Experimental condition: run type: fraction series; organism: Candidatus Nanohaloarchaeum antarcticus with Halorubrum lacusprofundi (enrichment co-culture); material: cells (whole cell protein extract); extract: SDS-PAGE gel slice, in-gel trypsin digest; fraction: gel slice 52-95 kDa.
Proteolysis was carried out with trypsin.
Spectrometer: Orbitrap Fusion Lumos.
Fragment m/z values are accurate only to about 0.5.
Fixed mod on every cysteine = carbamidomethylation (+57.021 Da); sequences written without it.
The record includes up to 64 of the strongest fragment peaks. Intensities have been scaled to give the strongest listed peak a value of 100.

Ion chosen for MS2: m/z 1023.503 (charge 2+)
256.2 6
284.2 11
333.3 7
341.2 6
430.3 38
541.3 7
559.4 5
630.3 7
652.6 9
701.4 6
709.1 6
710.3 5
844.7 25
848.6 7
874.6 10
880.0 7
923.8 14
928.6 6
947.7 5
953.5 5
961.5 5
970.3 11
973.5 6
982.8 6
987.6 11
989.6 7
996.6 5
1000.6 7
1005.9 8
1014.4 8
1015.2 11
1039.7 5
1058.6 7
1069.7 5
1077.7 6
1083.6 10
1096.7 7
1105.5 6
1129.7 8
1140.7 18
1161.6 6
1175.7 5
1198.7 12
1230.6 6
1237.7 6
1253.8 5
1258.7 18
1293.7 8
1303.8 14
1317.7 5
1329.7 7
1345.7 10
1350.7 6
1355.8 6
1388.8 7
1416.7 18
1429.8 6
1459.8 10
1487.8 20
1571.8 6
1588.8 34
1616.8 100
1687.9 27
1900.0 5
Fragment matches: 333.3 y2 +WK; 430.3 y3 +P; 559.4 y4 +E; 630.3 y5 +A; 701.4 y6 +A; 848.6 y7 +F; 947.7 y8 +V; 1303.8 y11 +TRV; 652.6 y11++; 1687.9 y15; 844.7 y15++; 880.0 y16++ +A; 923.8 y17++ +S; 1000.6 b10; 1198.7 b12 +VV; 1345.7 b13 +F; 1416.7 b14 +A; 709.1 b14++; 1487.8 b15 +A; 1616.8 b16 +E; 1900.0 b18 +PW; 541.3 y4-H2O; 341.2 b4-H2O; 1317.7 a13; 1388.8 a14; 1459.8 a15; 1588.8 a16; 1014.4 precursor-H2O++
Best candidate: AESAPGDDTRVVFAAEPWK
Estimated confidence: near certain, 99%
Elemental formula: C91H136N24O30
Intensity explained: 61%
Bonds covered: 13 of 18
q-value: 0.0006
Observed mass: 2044.991 Da